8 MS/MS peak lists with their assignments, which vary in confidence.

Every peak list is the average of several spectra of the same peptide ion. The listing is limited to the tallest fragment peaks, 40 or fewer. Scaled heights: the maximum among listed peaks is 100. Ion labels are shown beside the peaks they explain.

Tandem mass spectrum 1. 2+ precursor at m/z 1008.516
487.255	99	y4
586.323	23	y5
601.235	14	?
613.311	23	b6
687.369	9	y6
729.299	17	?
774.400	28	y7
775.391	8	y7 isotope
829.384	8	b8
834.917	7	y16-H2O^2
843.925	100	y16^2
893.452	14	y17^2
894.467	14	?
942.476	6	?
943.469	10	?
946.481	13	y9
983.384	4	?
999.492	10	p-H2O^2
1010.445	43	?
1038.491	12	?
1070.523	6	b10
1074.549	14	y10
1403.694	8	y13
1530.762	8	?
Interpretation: TEVPSVSELQTASTVPTNR
Reliability: very strong, 99%

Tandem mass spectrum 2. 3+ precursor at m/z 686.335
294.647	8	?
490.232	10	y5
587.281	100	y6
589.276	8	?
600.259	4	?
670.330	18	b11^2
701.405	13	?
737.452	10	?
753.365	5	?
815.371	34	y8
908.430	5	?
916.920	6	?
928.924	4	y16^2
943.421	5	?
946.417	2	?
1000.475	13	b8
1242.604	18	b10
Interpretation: SLVWEHFTIEPMPGGNSR
Reliability: strong, 90%

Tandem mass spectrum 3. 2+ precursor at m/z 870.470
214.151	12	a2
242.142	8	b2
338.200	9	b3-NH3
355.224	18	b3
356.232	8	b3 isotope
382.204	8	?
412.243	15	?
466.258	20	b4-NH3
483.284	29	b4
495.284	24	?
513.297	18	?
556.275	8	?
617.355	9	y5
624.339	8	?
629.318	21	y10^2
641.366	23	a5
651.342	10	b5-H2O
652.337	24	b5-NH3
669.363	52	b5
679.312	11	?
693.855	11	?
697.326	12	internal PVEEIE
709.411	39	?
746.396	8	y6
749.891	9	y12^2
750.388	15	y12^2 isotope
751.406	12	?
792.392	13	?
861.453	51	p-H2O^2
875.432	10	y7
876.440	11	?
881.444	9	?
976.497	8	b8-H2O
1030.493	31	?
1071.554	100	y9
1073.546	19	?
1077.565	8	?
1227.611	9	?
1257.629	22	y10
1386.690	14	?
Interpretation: QLLQWPVEEIESLR
Reliability: very strong, 99%

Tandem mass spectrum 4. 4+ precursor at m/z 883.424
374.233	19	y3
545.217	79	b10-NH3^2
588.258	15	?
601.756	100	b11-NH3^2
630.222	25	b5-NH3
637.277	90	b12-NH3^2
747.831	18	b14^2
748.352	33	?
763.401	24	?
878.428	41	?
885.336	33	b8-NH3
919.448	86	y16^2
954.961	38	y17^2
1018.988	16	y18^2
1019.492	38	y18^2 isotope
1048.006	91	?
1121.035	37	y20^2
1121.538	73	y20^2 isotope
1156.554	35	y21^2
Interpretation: QEHHDPSAFGLAFGQAPTIWEHADDTNAILNK
Reliability: weak, 60%

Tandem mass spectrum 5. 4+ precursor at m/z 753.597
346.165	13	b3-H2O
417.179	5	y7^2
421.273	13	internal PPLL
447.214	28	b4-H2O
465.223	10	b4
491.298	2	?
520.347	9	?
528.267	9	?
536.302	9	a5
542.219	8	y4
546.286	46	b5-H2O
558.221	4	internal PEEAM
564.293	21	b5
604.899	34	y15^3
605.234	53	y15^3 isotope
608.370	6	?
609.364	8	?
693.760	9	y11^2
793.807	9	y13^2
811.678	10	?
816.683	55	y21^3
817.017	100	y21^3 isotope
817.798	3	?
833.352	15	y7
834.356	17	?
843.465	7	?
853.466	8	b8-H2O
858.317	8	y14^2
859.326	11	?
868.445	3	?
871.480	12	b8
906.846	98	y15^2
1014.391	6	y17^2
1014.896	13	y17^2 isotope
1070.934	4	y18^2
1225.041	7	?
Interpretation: SLYTVPPLLSQPEEAMDFC(cam)PGHDHDR
Reliability: strong, 90%

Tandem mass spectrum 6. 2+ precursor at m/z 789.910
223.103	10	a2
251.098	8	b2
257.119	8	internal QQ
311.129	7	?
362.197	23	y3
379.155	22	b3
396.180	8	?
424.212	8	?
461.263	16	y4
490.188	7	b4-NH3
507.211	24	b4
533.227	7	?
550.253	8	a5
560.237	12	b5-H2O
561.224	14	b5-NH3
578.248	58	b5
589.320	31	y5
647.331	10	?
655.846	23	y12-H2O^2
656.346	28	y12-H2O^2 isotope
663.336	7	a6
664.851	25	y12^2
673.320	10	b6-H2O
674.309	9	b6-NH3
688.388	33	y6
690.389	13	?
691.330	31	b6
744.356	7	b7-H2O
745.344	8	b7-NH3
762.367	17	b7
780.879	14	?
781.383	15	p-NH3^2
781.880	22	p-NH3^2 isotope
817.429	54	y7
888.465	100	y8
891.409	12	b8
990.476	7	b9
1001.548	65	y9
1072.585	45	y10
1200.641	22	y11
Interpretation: SYQQALAEVQVSQK
Reliability: very strong, 99%

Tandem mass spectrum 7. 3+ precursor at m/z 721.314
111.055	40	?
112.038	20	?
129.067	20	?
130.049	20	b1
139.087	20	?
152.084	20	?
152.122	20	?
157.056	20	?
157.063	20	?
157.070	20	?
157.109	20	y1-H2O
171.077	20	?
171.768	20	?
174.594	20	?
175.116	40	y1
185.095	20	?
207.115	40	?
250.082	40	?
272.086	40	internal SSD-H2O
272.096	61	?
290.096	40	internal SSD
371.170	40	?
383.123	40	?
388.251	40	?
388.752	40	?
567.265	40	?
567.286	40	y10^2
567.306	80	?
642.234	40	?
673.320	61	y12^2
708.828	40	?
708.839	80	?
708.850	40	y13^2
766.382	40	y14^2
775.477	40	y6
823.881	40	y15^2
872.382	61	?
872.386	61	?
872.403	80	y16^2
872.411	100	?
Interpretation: (ac)-SSSDPDDAPDGGEDSPLFRR
Reliability: strong, 90%

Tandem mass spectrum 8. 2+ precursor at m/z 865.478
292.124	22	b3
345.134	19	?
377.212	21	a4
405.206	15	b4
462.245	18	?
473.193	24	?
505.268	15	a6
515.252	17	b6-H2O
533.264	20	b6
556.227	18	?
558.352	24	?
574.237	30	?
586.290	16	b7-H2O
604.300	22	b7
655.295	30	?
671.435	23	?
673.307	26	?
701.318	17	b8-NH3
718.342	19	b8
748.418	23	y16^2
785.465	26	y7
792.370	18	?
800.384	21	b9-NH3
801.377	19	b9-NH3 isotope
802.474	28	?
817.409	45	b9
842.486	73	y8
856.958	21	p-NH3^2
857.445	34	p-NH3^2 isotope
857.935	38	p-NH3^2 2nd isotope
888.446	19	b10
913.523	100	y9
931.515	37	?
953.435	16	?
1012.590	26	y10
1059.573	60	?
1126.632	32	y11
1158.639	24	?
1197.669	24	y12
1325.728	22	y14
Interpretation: SFGIGAANVAGPILESVK
Reliability: very strong, 99%

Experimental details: Organism(s): Zea mays. Fragmentation was done with CID.